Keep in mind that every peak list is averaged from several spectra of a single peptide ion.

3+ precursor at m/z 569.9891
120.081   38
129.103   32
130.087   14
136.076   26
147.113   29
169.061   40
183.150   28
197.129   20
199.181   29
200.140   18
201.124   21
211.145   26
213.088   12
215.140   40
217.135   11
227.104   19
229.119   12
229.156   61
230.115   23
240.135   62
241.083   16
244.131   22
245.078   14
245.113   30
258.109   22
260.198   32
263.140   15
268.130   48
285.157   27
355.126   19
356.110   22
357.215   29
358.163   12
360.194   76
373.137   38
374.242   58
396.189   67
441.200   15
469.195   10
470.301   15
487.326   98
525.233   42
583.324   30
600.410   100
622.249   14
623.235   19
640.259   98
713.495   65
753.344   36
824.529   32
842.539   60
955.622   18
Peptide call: E(-18.01)GVQEDILEILLNLK, 99%
Formula: C77H130N18O25 | Calculated mass: 1706.9455 Da | Bond coverage: 13 of 14 | Species: Escherichia coli | Residues whose order the peaks leave open: E1-G2
Identified fragments:
m/z 129.10: y_1-18
m/z 130.09: y_1-17
m/z 147.11: y_1
m/z 169.06: b_2
m/z 201.12: internal-DI-28
m/z 229.12: internal-DI
m/z 230.12: internal-QE-28
m/z 240.14: a_3
m/z 245.08: internal-ED
m/z 258.11: internal-QE
m/z 260.20: y_2
m/z 268.13: b_3
m/z 285.16: internal-GVQ
m/z 355.13: internal-QED-18
m/z 357.22: y_3-17
m/z 358.16: internal-EDI
m/z 373.14: internal-QED
m/z 374.24: y_3
m/z 396.19: b_4
m/z 470.30: y_4-17
m/z 487.33: y_4
m/z 525.23: b_5
m/z 600.41: y_5
m/z 622.25: b_6-18
m/z 623.24: b_6-17
m/z 640.26: b_6
m/z 713.50: y_6
m/z 753.34: b_7
m/z 824.53: y_7-18
m/z 842.54: y_7
m/z 955.62: y_8

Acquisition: In terms of species, the sample is from Escherichia coli. Note that fragmentation was by HCD.